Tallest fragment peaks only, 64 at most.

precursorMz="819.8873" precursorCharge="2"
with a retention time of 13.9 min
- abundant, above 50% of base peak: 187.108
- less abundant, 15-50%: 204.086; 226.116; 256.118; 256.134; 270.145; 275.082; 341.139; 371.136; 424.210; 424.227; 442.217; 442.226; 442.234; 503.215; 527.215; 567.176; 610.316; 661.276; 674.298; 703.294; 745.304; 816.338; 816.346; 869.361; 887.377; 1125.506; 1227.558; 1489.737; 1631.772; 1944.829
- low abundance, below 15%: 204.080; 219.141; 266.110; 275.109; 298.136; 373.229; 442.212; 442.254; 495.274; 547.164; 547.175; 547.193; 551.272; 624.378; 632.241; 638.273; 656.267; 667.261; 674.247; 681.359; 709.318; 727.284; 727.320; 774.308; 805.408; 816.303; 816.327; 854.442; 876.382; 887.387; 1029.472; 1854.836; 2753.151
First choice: [Acetyl]-ATSGGEEAAAAAPAPGTPA - good, 90%
PTMs: acetylation on the N-terminus
Chemical formula: C68H107N19O28
Backbone bonds with an ion: 7 of 18
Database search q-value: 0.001
Source protein: E3 ubiquitin-protein ligase UBR4 (UBR4, Q5T4S7)
Location: 2-20
Protein's organism: Homo sapiens
Observed mass: 1637.760 Da
Fragment ions: [(187.108, "y2"), (270.145, "y3-H2O"), (442.226, "y5"), (527.215, "b6-H2O"), (610.316, "y7"), (681.359, "y8"), (727.284, "b8-H2O"), (745.304, "b8"), (816.338, "b9"), (869.361, "b10-H2O"), (887.377, "b10")]

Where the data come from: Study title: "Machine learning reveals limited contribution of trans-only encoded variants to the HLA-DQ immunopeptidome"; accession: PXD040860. Sample organism: Homo sapiens. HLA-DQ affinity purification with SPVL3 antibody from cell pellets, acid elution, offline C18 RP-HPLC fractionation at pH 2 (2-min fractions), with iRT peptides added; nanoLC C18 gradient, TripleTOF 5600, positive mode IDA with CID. Conditions of this sample: run type: fraction series; strain: IHW09090; material: HLA-homozygous B lymphoblastoid cells; medium: RPMI with 15% fetal bovine serum and sodium pyruvate; extract: HLA-DQ-bound peptides (SPVL3 antibody affinity eluate); fraction: RP-HPLC fraction 17. The workflow contained no protease digestion step. Run on TripleTOF 5600.